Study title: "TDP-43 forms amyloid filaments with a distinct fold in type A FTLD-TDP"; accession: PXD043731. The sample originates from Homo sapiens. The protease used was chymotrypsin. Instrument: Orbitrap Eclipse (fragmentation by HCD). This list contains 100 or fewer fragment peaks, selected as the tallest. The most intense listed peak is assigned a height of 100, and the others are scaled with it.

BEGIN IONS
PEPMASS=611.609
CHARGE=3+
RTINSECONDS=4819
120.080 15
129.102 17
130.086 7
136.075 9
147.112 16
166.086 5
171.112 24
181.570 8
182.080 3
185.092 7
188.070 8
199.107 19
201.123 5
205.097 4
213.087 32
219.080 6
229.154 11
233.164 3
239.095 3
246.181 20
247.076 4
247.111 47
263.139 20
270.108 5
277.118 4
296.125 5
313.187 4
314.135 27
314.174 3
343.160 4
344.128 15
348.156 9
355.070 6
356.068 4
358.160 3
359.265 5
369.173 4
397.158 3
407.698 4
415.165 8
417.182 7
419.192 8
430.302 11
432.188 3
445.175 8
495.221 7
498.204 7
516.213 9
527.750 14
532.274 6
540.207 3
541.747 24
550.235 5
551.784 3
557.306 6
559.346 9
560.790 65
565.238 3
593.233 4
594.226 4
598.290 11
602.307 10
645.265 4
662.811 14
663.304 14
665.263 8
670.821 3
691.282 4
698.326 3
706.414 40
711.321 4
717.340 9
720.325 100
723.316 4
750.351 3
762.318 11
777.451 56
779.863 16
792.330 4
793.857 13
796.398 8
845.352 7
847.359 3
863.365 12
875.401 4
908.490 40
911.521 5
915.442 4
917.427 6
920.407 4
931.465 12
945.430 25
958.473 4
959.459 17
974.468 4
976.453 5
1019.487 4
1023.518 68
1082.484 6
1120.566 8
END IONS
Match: TVRAEC[Carbamidomethyl]PMHLEDFPM, 99%
Chemical formula: C78H121N21O24S3; Monoisotopic mass: 1831.8055 Da; Cleavages seen: 10 of 14; Protein: Gamma-aminobutyric acid receptor subunit alpha-1 (GABRA1, P14867); Residues: 161-175; Neutral mass: 1831.805 Da; Specificity: one end was not made by the enzyme; Residues whose order the peaks leave open: T1-V2, R3-E5, P14-M15
Ions assigned:
immonium F 120.080
b2 201.123
y2 247.111
internal LED 358.160
b7 2+ 407.698
internal HLED 495.221
b9 2+ 541.747
b5 557.306
b10 2+ 598.290
b11 2+ 662.811
b12-H2O 2+ 711.321
b6 717.340
b12 2+ 720.325
internal PMHLED 723.316
b13 2+ 793.857
b8 945.430
b9 1082.484